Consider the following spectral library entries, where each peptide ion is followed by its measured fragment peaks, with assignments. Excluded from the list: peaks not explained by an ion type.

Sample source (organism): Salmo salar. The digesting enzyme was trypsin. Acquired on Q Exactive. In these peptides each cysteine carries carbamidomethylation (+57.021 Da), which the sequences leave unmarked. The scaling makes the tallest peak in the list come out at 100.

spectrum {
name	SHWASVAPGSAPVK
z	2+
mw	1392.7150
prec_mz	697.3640
| idx | Product m/z | Relative | assignment |
| ----- | ----- | ----- | ----- |
| 1 | 197.103 | 7.4 | a2 |
| 2 | 225.098 | 100.0 | b2 |
| 3 | 313.152 | 4.6 | int APGS |
| 4 | 343.233 | 40.2 | y3 |
| 5 | 411.179 | 31.7 | b3 |
| 6 | 482.215 | 5.8 | b4 |
| 7 | 551.234 | 5.9 | b5-H2O |
| 8 | 558.320 | 4.7 | y6 |
| 9 | 655.376 | 52.8 | y7 |
| 10 | 726.413 | 20.2 | y8 |
| 11 | 912.505 | 7.7 | y10 |
| 12 | 983.544 | 14.8 | y11 |
| 13 | 1169.631 | 22.7 | y12 |
}
Probability: 0.99

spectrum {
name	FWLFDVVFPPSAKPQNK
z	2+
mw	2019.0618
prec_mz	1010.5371
| idx | Product m/z | Relative | assignment |
| ----- | ----- | ----- | ----- |
| 1 | 159.091 | 8.7 | W immonium |
| 2 | 226.118 | 7.7 | int PQ |
| 3 | 261.157 | 9.3 | y2 |
| 4 | 306.159 | 19.7 | a2 |
| 5 | 334.154 | 56.8 | b2 |
| 6 | 362.169 | 11.1 | int FDV |
| 7 | 384.222 | 8.6 | int PSAK |
| 8 | 447.238 | 16.9 | b3 |
| 9 | 475.250 | 5.0 | y9-NH3(2+) |
| 10 | 481.276 | 63.7 | int PPSAK |
| 11 | 486.267 | 47.7 | y4 |
| 12 | 557.306 | 2.6 | y10(2+) |
| 13 | 562.263 | 5.4 | int WLFD |
| 14 | 594.310 | 5.6 | b4 |
| 15 | 614.356 | 8.6 | y5 |
| 16 | 685.397 | 4.8 | y6 |
| 17 | 691.322 | 5.3 | b5-H2O |
| 18 | 709.330 | 8.1 | b5 |
| 19 | 772.427 | 6.5 | y7 |
| 20 | 808.398 | 8.7 | b6 |
| 21 | 869.483 | 13.0 | y8 |
| 22 | 907.463 | 6.3 | b7 |
| 23 | 948.527 | 7.0 | y9-H2O |
| 24 | 949.510 | 9.9 | y9-NH3 |
| 25 | 966.535 | 100.0 | y9 |
| 26 | 1113.602 | 33.5 | y10 |
| 27 | 1212.673 | 17.2 | y11 |
| 28 | 1311.720 | 4.2 | y12 |
| 29 | 1426.754 | 8.2 | y13 |
| 30 | 1573.826 | 5.8 | y14 |
}
Probability: 0.99